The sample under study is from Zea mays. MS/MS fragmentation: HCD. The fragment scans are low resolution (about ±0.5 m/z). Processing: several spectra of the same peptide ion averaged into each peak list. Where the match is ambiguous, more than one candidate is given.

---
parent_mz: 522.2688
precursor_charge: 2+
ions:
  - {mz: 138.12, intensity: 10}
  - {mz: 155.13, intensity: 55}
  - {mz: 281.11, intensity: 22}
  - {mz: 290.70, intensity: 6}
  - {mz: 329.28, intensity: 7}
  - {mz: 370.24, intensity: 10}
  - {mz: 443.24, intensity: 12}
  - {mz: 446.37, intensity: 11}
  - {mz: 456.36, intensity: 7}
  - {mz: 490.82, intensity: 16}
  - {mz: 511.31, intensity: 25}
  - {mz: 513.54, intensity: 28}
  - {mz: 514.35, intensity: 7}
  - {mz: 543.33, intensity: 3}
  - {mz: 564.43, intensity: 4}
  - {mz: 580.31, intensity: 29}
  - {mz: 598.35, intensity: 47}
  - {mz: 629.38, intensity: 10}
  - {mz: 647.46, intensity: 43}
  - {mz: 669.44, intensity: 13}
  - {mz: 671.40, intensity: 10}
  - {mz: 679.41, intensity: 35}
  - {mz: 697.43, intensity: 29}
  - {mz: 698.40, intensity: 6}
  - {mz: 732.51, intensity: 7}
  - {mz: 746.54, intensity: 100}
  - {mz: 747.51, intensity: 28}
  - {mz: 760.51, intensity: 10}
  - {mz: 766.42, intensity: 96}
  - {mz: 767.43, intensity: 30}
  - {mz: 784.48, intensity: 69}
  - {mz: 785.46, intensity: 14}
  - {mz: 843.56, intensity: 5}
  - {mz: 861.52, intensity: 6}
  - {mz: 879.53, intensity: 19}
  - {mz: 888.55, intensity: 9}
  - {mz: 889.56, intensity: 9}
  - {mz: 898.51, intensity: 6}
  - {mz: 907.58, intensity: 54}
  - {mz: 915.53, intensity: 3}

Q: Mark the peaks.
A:
m/z 446.37: y4
m/z 647.46: y6
m/z 746.54: y7
m/z 511.31: b4
m/z 598.35: b5
m/z 697.43: b6
m/z 784.48: b7
m/z 329.28: y3-18
m/z 629.38: y6-18
m/z 888.55: y8-18
m/z 889.56: y8-17
m/z 580.31: b5-18
m/z 679.41: b6-18
m/z 766.42: b7-18
m/z 879.53: b8-18
m/z 669.44: a6
m/z 513.54: prec-18^2
m/z 698.40: b6+i
m/z 747.51: y7+i
m/z 785.46: b7+i

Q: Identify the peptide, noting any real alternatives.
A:
1. HC[+57.0215]VNSVSIK [0.99]

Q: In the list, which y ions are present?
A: y4, y6 and y7.

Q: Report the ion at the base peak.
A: Ion: y7. m/z: 746.54. Corresponds to the last 7 residues (VNSVSIK), charge 1+.